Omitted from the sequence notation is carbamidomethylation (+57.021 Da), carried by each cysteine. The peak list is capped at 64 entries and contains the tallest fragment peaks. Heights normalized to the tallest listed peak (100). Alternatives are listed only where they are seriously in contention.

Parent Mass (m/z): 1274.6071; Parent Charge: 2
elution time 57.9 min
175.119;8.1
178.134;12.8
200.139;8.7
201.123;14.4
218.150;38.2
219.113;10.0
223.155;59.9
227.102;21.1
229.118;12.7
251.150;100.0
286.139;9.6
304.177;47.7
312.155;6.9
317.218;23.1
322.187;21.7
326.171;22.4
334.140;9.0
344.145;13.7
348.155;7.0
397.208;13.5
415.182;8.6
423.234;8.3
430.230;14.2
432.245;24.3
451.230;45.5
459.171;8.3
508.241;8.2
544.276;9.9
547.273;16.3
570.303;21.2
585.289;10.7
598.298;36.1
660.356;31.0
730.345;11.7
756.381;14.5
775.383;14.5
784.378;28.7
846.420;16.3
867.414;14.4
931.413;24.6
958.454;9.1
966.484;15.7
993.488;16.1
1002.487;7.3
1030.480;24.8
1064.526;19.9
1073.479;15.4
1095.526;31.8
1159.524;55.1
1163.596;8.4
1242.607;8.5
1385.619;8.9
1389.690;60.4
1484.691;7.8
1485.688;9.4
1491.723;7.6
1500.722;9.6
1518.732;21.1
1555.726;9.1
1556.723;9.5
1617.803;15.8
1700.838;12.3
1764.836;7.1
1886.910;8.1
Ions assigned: 218.15 (y2+ +AK) | 317.22 (y3+ +V) | 432.25 (y4+ +D) | 547.27 (y5+ +D) | 660.36 (y6+ +L) | 775.38 (y7+ +D) | 846.42 (y8+ +A) | 993.49 (y9+ +F) | 1064.53 (y10+ +A) | 1163.60 (y11+ +V) | 1389.69 (y13+ +PE) | 1518.73 (y14+ +E) | 1617.80 (y15+ +V) | 1764.84 (y16+ +M[Oxidation]) | 251.15 (b2+ +HL) | 322.19 (b3+ +A) | 451.23 (b4+ +E) | 598.30 (b5+ +F) | 784.38 (b6+ +W) | 931.41 (b7+ +M[Oxidation]) | 1030.48 (b8+ +V) | 1159.52 (b9+ +E) | 1385.62 (b11+ +PE) | 1484.69 (b12+ +V) | 1555.73 (b13+ +A) | 200.14 (y2-H2O+) | 201.12 (y2-NH3+) | 1500.72 (y14-H2O+) | 1700.84 (y16-CH4SO+) | 1886.91 (y17-CH4SO+) | 304.18 (b3-H2O+) | 867.41 (b7-CH4SO+) | 966.48 (b8-CH4SO+) | 1095.53 (b9-CH4SO+) | 1491.72 (b13-CH4SO+) | 223.16 (a2+) | 423.23 (a4+) | 570.30 (a5+) | 756.38 (a6+) | 1002.49 (a8+) | 1242.61 (precursor-CH4SO++) | 219.11 (internal AF) | 227.10 (internal EP) | 229.12 (internal VE) | 286.14 (internal DVA) | 326.17 (internal VEP) | 334.14 (internal FAD) | 344.15 (internal DLD) | 348.16 (internal AEF) | 397.21 (internal PEVA) | 459.17 (internal DLDD) | 1485.69 (b12+ M+1) | 1556.72 (b13+ M+1)
Interpretation: HLAEFWM[Oxidation]VEPEVAFADLDDVAK
Confidence: almost certain, 99%
Modified residues: oxidation on M7
Elemental formula: C117H170N26O36S
Precursor error: +0.2 ppm
Matched intensity: 91%
Bond coverage: 18 of 21
Further peaks fit a co-eluting peptide: VAEDLGIPVDLM[Oxidation]M[Oxidation]DNLVFNPDAK (2+, m/z 1274.62): 415.18 (b4+) | 430.23 (y4+) | 544.28 (y5+) | 585.29 (b6+)

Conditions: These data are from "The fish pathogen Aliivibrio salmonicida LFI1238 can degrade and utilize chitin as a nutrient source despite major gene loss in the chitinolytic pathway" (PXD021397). Sample from Aliivibrio salmonicida LFI1238. The sample: strain: LFI1238; medium: minimal medium with 1% beta-chitin as sole carbon source; time: mid-exponential phase. Enzymatic digestion was performed using trypsin. Spectra from Q Exactive, fragmentation method HCD.